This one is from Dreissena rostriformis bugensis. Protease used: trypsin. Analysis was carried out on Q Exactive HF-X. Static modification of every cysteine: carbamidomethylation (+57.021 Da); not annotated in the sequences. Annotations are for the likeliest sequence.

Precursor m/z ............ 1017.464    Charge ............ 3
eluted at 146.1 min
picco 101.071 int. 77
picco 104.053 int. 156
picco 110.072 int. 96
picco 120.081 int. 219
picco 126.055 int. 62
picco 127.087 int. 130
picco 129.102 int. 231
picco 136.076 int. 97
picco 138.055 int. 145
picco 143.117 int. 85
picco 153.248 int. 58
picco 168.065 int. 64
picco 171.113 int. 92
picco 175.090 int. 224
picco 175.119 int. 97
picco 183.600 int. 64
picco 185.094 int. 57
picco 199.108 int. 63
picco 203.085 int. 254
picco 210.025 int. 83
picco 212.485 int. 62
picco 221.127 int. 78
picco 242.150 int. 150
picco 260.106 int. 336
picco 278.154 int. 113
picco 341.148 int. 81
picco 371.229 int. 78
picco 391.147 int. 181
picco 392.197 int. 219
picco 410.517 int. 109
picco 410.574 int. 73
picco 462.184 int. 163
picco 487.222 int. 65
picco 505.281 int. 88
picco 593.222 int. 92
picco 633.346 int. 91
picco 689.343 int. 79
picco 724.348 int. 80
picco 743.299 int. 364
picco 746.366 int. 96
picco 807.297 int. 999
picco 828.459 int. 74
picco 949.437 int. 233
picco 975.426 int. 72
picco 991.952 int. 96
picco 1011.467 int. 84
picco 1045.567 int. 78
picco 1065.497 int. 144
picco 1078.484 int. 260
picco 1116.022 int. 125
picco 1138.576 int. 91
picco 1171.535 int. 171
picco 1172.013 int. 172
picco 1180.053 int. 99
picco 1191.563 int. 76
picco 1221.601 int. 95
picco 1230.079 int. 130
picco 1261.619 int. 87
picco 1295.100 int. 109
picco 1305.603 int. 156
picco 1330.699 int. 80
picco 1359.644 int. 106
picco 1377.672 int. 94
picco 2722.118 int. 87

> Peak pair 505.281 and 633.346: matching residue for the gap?
The distance between the peaks is 128.065, which fits the residue mass of glutamine (Q), 128.059.

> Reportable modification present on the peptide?
No, there is none to report.

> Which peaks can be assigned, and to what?
278.154,y2
392.197,y3
505.281,y4
633.346,y5
949.437,y9
1078.484,y10
1191.563,y11
1305.603,y12
991.952,y18++
1065.497,y19++
1116.022,y20++
1180.053,y21++
1295.100,y23++
203.085,b2
462.184,b4
593.222,b5
129.102,y1-H2O
1171.535,y21-NH3++
175.090,a2
1011.467,p-H2O+++
391.147,internal MMQ
101.071,imm(Q)
104.053,imm(M)
120.081,imm(F)

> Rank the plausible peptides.
#1 AMMQMVQTFGTDFEKNIEGSGDQINMK [0.99]

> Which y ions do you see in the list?
y2, y3, y4, y5, y9, y10, y11, y12, y18, y19, y20, y21 and y23.